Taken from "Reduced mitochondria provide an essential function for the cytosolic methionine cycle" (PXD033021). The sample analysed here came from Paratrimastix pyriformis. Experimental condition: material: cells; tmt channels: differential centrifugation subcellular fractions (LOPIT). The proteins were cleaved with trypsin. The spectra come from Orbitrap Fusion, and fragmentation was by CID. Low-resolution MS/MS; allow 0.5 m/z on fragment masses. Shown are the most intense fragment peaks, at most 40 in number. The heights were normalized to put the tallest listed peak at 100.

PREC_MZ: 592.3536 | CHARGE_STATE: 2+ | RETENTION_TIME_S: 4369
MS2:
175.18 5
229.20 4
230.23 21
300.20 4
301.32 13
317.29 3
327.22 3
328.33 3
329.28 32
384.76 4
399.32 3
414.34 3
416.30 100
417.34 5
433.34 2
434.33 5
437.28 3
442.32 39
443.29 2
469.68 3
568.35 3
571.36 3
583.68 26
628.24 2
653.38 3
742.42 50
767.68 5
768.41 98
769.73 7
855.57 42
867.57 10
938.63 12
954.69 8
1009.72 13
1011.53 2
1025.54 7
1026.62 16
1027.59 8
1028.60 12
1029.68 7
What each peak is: y1 (175.18), y2-NH3 (229.20), y3-NH3 (300.20), a1 (301.32), y3 (317.29), b1 (329.28), y4-NH3 (399.32), a2 (414.34), y4 (416.30), y4 M+1 (417.34), b2 (442.32), b2 M+1 (443.29), precursor-H2O++ (583.68), b4 (653.38), y7 (742.42), b5 (768.41), y8 (855.57), b6 (867.57), b7 (938.63), b8 (1009.72)
Sequence: (+229.16)-VLPNDVAAR
How sure: confident
Mods: a TMT 6/10/11-plex tag on the N-terminus
Calculated mass: 1182.6924 Da
Precursor error: +0.2 ppm
Backbone bonds with an ion: 7 of 8
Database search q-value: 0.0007
Precursor neutral mass: 1182.693 Da